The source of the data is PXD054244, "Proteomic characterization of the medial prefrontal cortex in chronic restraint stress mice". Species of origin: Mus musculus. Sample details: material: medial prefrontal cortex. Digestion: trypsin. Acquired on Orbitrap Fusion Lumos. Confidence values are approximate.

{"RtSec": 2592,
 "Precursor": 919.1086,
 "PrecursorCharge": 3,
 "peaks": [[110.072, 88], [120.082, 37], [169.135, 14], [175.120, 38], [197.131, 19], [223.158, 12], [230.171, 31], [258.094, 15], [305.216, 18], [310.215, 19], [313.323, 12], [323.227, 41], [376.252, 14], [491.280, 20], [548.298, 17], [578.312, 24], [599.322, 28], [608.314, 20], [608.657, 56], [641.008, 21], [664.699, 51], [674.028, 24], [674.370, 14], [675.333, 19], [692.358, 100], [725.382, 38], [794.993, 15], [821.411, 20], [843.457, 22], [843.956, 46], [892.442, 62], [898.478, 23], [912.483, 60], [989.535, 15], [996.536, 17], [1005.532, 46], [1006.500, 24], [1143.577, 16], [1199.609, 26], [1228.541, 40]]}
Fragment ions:
Imm-H 110.072
Imm-F 120.082
y1 175.120
int PC[+57.0215] 258.094
cleaved tag 305.216
b1 376.252
b2 491.280
b3 578.312
y5-NH3 675.333
y5 692.358
b4 725.382
y6 821.411
y7 892.442
y8 1005.532
y10 1199.609
b9 1228.541
Call: [+304.2071]-ADSFSEGDDLSQGHLAEPC[+57.0215]FLR, secure
Modified residues: a TMTpro tag on the N-terminus and carbamidomethylation on C19
Chemical formula: C112[13C]7H180N30[15N]2O41S
Theoretical neutral mass: 2754.2880 Da
Error: +5.8 ppm
Matched intensity: 50%
Bonds covered: 11 of 21
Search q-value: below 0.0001
Protein match: Brain-enriched guanylate kinase-associated protein (Begain, Q68EF6)
Protein's organism: Mus musculus
Measured neutral mass: 2754.304 Da
Residues whose order the peaks leave open: S5-D9, L10-Q12, G13-H14, P18-L21